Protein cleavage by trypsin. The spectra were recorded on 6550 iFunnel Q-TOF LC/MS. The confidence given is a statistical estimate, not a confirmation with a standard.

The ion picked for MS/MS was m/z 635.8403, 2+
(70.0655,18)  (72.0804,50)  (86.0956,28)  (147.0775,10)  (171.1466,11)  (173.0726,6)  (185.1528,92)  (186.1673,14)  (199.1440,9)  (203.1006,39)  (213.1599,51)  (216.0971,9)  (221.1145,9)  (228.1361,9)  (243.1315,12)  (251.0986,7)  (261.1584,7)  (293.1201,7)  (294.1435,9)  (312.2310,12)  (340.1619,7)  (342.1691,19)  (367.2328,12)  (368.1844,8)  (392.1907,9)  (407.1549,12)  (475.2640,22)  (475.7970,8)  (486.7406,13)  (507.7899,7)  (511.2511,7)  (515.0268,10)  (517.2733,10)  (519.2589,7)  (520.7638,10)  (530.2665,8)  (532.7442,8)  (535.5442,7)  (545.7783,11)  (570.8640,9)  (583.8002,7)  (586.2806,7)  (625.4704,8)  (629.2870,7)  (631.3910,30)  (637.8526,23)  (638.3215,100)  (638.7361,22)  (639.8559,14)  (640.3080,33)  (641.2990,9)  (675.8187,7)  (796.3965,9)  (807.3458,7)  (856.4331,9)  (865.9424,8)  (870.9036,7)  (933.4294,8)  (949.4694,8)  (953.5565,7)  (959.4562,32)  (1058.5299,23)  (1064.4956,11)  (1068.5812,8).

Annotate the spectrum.
Imm-P at 70.0655, Imm-V at 72.0804, Imm-L/I at 86.0956, y2 at 203.1006, b2 at 213.1599, b3 at 312.2310, y9-H2O++ at 520.7638, b5 at 631.3910, y7 at 796.3965, b8 at 953.5565, y8 at 959.4562, y9 at 1058.5299, b9 at 1068.5812

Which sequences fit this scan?
LVVYRPPQDPS - very strong

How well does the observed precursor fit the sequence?
With a calculated m/z of 635.8431, the error comes to -4.5 ppm.

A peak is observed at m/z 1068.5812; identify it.
The ion observed at m/z 1068.5812 is b9. It represents the first 9 residues (LVVYRPPQD), charge 1+.

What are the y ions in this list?
y2, y7, y8 and y9.

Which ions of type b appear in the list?
b2, b3, b5, b8 and b9.